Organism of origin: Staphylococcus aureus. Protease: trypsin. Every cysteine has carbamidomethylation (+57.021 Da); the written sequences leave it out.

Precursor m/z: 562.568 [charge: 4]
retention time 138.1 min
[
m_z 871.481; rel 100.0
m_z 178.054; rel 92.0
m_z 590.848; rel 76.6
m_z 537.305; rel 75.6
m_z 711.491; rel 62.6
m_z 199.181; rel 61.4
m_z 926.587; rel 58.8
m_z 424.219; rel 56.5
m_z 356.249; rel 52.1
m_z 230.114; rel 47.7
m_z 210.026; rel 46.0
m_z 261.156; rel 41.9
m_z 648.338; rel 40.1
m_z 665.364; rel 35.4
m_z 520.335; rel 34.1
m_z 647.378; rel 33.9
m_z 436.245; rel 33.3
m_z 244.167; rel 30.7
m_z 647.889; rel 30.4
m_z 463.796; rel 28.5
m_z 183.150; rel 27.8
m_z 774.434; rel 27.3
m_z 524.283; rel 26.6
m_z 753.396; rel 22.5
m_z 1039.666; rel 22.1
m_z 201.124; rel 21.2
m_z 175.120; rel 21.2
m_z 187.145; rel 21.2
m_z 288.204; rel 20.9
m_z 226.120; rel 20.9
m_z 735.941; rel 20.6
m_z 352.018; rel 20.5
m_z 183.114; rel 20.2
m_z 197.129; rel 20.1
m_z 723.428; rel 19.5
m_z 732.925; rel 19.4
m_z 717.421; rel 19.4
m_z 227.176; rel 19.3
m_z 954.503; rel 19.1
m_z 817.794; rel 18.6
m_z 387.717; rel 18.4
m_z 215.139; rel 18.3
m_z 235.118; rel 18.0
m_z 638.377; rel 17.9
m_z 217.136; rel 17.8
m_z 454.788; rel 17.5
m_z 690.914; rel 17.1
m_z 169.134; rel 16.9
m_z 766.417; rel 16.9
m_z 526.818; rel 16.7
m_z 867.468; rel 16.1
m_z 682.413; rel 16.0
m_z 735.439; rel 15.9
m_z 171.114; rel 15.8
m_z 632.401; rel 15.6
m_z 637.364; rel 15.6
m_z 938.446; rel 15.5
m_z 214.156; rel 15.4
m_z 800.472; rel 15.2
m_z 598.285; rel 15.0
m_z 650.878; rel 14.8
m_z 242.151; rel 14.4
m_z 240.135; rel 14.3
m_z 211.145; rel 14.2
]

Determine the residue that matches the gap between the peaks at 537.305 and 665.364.
Here the gap is 128.059, a match for glutamine (Q) with its residue mass of 128.059.

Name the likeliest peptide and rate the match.
LLKKPTSHFQLSTTQLYNK
Confidence in the match: almost certain
Close rivals: none

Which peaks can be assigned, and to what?
ion	m/z
b10^2	590.848
y4	537.305
a2	199.181
y3	424.219
y2	261.156
y5-17	648.338
y5	665.364
b13-17^2	732.925
b2	227.176
y8	954.503
b11-18^2	638.377
b12^2	690.914
b3-18^2	169.134
y6	766.417
b9^2	526.818
y7	867.468
Looks chimeric with: AQKPVDNITQIIGGTPVVKLR, 4+, precursor 562.59. Ions: y1 175.120, y2 288.204, y6 711.491, b7 753.396, y9 926.587, y10 1039.666